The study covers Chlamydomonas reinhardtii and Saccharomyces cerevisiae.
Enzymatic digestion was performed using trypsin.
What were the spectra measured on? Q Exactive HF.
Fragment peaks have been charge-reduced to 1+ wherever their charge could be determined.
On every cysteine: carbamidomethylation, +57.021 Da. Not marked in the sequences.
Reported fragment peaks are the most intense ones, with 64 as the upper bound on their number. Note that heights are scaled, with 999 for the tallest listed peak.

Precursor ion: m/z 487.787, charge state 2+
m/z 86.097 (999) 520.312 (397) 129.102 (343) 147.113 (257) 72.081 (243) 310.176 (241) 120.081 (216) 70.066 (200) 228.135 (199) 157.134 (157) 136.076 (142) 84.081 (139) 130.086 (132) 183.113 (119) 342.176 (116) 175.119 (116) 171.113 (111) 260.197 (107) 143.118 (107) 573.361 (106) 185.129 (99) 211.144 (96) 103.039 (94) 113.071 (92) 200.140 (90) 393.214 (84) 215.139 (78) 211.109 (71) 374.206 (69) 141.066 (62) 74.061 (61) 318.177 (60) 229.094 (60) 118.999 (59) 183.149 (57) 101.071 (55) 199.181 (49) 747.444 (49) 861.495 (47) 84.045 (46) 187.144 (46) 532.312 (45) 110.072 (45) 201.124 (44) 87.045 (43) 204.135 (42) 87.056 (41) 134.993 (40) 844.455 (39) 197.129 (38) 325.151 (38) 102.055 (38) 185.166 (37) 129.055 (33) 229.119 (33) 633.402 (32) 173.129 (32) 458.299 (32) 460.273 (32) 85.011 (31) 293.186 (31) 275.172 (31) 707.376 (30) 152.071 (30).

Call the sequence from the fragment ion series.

The precursor at m/z 487.787 with charge 2+ has a neutral mass of 973.559 Da.

y ladder, starting at 19.018 for water plus a proton, read from the C-terminus:
y1 147.113: +128.095 = K
y2 310.176: +163.063 = Y
y4 520.312: +210.136 = tentatively L/I + P, order unknown
y5 633.402: +113.090 = L/I
y6 747.444: +114.042 = N
y7 861.495: +114.051 = N
Gap from the last y ion to MH+: 113.07 = L/I

b ladder (N-terminus first), start = proton (1.007):
b2 228.135: +227.128 = tentatively A + R, or L/I + N, or Q + V, order unknown
b3 342.176: +114.041 = N

So far the sequence reads LNNL<210.136>YK, with masses in place of the unread parts. I and L are not distinguished.

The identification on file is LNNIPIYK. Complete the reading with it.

210.136: PI, 210.137 by calculation
The whole peptide comes to 973.560 Da, against 973.559 measured.

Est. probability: 0.99
Interpreted peaks: P immonium = 70.066, K-NH3 immonium = 84.081, L/I immonium = 86.097, N immonium = 87.056, y1-H2O = 129.102, y1-NH3 = 130.086, Y immonium = 136.076, y1 = 147.113, int. IP-CO = 183.149, a2 = 200.140, b2-NH3 = 211.109, int. IP = 211.144, b2 = 228.135, int. NN = 229.094, y2 = 310.176, b3-NH3 = 325.151, b3 = 342.176, int. PIY = 374.206, y4 = 520.312, y5 = 633.402, y6 = 747.444, y7-NH3 = 844.455, y7 = 861.495